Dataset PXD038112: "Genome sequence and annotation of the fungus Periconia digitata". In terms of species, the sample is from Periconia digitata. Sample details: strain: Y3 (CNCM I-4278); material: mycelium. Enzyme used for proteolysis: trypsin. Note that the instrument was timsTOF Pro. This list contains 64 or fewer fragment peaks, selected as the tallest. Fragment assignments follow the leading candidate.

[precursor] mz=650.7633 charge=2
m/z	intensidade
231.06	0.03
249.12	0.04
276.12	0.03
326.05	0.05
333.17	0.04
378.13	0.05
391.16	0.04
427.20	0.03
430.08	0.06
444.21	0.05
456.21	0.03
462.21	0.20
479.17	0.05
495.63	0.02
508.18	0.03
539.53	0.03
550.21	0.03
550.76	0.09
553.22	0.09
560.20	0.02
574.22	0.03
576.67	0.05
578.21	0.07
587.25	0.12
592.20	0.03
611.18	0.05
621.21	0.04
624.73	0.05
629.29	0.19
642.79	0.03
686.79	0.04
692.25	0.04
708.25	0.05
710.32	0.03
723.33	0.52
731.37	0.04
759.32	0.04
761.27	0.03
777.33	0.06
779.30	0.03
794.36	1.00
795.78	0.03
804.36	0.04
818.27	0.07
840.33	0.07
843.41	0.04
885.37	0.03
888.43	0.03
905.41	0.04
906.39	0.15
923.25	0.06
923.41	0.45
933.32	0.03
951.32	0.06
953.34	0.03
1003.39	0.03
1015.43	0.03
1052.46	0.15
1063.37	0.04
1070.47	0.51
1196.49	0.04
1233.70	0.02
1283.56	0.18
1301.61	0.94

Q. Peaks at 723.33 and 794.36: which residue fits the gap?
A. The residue matching the gap of 71.03 is alanine (A), residue mass 71.04.

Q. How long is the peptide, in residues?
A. Residue count: 11.

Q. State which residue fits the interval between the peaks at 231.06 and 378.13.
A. A residue mass of 147.07, that of phenylalanine (F), matches the observed gap of 147.07.

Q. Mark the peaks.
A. 333.17: y3 +EGK, 723.33: y6 +NFE, 794.36: y7 +A, 923.41: y8 +E, 462.21: y8++, 1070.47: y9 +F, 231.06: b2 +DD, 378.13: b3 +F, 578.21: b5 +EA, 692.25: b6 +N, 444.21: y4-H2O, 777.33: y7-NH3, 906.39: y8-NH3, 1052.46: y9-H2O, 951.32: b8-NH3, 550.21: a5, 391.16: internal NFE

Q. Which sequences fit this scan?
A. DDFEANFEEGK
Posterior probability: 99%

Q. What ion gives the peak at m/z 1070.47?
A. Ion y9 is the peak at m/z 1070.47: the last 9 residues (FEANFEEGK), charge 1+.

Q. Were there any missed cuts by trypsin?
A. Missed cleavages: none.

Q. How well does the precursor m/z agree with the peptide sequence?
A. A theoretical m/z of 650.7700 puts the error at -10.4 ppm.

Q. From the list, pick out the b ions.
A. b2, b3, b5 and b6.